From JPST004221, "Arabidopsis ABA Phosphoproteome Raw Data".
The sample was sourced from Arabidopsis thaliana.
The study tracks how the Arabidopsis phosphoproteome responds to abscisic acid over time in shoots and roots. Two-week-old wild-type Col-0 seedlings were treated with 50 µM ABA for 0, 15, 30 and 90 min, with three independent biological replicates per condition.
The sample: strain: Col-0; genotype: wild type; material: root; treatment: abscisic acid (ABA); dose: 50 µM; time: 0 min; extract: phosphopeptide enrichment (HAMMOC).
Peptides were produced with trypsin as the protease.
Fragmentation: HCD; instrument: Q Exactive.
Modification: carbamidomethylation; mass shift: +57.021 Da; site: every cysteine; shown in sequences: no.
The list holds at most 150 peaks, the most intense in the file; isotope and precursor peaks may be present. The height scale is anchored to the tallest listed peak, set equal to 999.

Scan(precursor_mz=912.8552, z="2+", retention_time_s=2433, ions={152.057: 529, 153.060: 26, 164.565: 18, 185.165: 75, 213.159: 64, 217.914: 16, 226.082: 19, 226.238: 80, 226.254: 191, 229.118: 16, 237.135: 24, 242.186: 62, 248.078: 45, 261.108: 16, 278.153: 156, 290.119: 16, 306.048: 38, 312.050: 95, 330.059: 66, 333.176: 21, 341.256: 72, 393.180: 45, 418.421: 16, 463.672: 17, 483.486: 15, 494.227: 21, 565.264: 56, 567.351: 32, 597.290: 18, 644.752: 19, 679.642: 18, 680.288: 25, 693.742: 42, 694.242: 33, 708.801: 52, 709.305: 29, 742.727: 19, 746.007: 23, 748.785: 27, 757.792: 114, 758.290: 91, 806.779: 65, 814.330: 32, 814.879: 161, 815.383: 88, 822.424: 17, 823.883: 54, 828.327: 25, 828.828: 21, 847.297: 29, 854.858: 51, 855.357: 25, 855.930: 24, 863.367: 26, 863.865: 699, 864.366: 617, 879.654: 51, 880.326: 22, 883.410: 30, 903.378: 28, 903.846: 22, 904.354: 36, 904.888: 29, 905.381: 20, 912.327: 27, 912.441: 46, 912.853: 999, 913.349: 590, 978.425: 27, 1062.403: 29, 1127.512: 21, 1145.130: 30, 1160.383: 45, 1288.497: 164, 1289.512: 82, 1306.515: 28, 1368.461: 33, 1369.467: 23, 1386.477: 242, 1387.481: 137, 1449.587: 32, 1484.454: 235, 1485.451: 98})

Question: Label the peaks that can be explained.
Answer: y_2 (278.153), y_3 (393.180), y_4 (494.227), y_5 (565.264), y_6 (680.288), y_7 (847.297), y_12 (1484.454), y_12^2 (742.727), y_13^2 (806.779), b_2 (213.159), b_3 (341.256), b_5 (567.351), b_8 (978.425), y_10-98 (1160.383), y_12-98 (1386.477), y_12-98^2 (693.742), y_13-98^2 (757.792), y_14-98^2 (814.330), b_13-98 (1449.587), a_2 (185.165), parent-98^2 (863.865), parent-18^2 (903.846), parent-17^2 (904.354), parent^2 (912.853), internal LK (242.186), y_12-98^2 M+1 (694.242), y_13-98^2 M+1 (758.290), parent-98^2 M+1 (864.366), parent^2 M+1 (913.349), y_12-98 M+1 (1387.481), y_12 M+1 (1485.451)

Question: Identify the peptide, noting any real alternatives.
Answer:
* VLKPES(+79.97)EDS(+79.97)DATDMK [0.99]

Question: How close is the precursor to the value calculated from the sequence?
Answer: Error +1.2 ppm vs. calculated m/z 912.8541.

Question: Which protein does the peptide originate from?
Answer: Synaptotagmin-4 (SYT4, A0JJX5), residues 415 to 429 (other genes whose proteins hold it: 2).